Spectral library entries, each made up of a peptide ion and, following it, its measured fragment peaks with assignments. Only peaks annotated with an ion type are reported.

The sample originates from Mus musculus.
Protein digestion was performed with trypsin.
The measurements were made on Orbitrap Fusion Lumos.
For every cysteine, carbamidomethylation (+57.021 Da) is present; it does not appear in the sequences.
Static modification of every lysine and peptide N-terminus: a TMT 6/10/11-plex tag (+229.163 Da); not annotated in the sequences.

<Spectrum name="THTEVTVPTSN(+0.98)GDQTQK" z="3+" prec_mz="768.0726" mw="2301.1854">
<mz>171.113 181.097 199.108 230.171 231.097 234.642 276.161 285.167 331.218 340.682 349.688 376.276 390.217 399.222 401.167 440.282 440.741 449.746 468.277 487.308 504.335 569.326 573.217 605.383 670.374 680.357 698.368 716.415 733.441 797.437 848.466 880.474 898.484 905.489 979.542 997.549 1020.516 1107.547 1208.590 1287.632 1305.648</mz>
<intensity>151 100 65 733 56 118 336 300 96 368 1000 559 53 234 71 90 661 99 393 73 390 173 74 358 108 84 613 194 242 302 87 510 280 268 113 69 155 126 84 83 194</intensity>
<label>"int PT-CO" "int PT-H2O" "int PT" "intact tag" "int TE" "b2(2+)" "b3-H2O(2+)" "b3(2+)" "b1" "b4-H2O(2+)" "b4(2+)" "y1" "b5-H2O(2+)" "b5(2+)" "int PTSN(+0.98)" "a2" "b6-H2O(2+)" "b6(2+)" "b2" "y2-NH3" "y2" "b3" "int PTSN(+0.98)GD" "y3" "a4" "b4-H2O" "b4" "y4-NH3" "y4" "b5" "y5" "b6-H2O" "b6" "y6" "b7-H2O" "b7" "y7" "y8" "y9" "y10-H2O" "y10"</label>
</Spectrum>
Confidence in the match: 0.99

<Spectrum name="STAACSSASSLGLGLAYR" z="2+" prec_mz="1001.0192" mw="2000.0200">
<mz>133.043 136.076 158.092 171.113 175.119 228.135 230.170 235.108 242.150 289.208 317.203 321.156 338.183 390.256 392.193 409.219 418.251 461.293 471.278 489.288 532.331 560.325 579.326 692.361 720.356 732.405 749.432 807.390 862.516 866.425 876.407 894.420 949.548 965.458 1034.478 1036.582 1052.488 1107.616 1121.509 1139.523 1194.647 1281.681 1309.630 1441.714 1512.747 1583.787 1684.835</mz>
<intensity>76 121 109 77 528 58 1000 58 61 165 512 187 63 207 114 89 380 197 76 470 116 310 114 171 237 63 134 103 103 69 55 147 78 117 64 109 100 98 128 67 124 175 73 181 133 109 68</intensity>
<label>"C(cam) immonium" "Y immonium" "y1-NH3" "int LG" "y1" "int GLG" "intact tag" "int AY" "int GLA" "a1" "b1" "y2-NH3" "y2" "a2" "y3-NH3" "y3" "b2" "a3" "b3-H2O" "b3" "a4" "b4" "y5" "a5" "b5" "y7-NH3" "y7" "b6" "y8" "a7" "b7-H2O" "b7" "y9" "b8" "b9-H2O" "y10" "b9" "y11" "b10-H2O" "b10" "y12" "y13" "b12" "y14" "y15" "y16" "y17"</label>
</Spectrum>
Confidence in the match: 0.99

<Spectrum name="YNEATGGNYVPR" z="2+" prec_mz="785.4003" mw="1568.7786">
<mz>136.076 158.093 159.077 175.119 229.094 230.171 244.093 255.146 272.172 278.114 330.142 365.240 371.241 392.158 393.235 479.283 507.278 534.305 608.326 631.322 636.321 679.363 705.370 707.358 762.393 776.887 808.406 863.439 865.427 922.449 934.476 1008.497 1036.491 1063.519 1160.536 1171.559 1177.561 1199.555</mz>
<intensity>470 96 57 288 54 1000 80 412 397 45 58 197 53 42 242 66 189 74 164 66 327 56 42 286 115 42 142 113 88 230 232 124 558 77 54 117 188 123</intensity>
<label>"Y immonium" "y1-NH3" "int TG" "y1" "int GGN" "intact tag" "int NE" "y2-NH3" "y2" "int NY" "int TGGN" "a1" "y3" "int GGNY" "b1" "a2" "b2" "y4" "a3" "y5-NH3" "b3" "a4" "y6" "b4" "y7" "prec-NH3(2+)" "b5" "y8" "b6" "b7" "y9" "a8" "b8" "y10" "y11-NH3" "a9" "y11" "b9"</label>
</Spectrum>
Confidence in the match: 0.99